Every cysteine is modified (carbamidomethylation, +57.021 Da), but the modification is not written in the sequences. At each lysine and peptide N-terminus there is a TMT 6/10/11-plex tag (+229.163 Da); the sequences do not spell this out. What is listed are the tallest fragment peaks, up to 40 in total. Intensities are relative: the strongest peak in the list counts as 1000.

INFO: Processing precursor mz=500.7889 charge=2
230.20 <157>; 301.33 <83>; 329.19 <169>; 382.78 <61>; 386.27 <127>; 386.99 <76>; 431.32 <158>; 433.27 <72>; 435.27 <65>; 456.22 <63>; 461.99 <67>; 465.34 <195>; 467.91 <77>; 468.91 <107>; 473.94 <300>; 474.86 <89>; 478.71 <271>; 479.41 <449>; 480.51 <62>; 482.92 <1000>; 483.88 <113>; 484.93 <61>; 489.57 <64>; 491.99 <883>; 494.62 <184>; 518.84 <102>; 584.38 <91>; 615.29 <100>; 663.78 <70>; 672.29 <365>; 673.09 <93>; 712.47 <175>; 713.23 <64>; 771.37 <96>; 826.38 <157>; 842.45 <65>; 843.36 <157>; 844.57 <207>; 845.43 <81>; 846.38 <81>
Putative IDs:
1. VGPTQNR	0.99
Molecular formula: C39[13C]4H74N13[15N]O13 | Intensity explained: 34% | Cleavages seen: 5 of 6 | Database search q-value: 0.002 | Residues whose order the peaks leave open: P3-T4
Peaks accounted for:
ion	m/z
a1	301.33
b1	329.19
b2	386.27
b3-H2O	465.34
parent-H2O^2	491.99
b4	584.38
y5	615.29
y6	672.29
b5	712.47
b6	826.38

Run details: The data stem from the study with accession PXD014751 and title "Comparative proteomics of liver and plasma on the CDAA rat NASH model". Material from Rattus norvegicus was analysed. Sample conditions: strain: Han Wistar (RjHan:WI); time: 12 weeks on diet; diet: CDAA and CSAA animals mixed in one TMT plex. The peptides result from digestion with trypsin. The instrument in this experiment was Orbitrap Fusion Lumos; ions were fragmented by CID. MS2 resolution: low (0.5 m/z tolerance).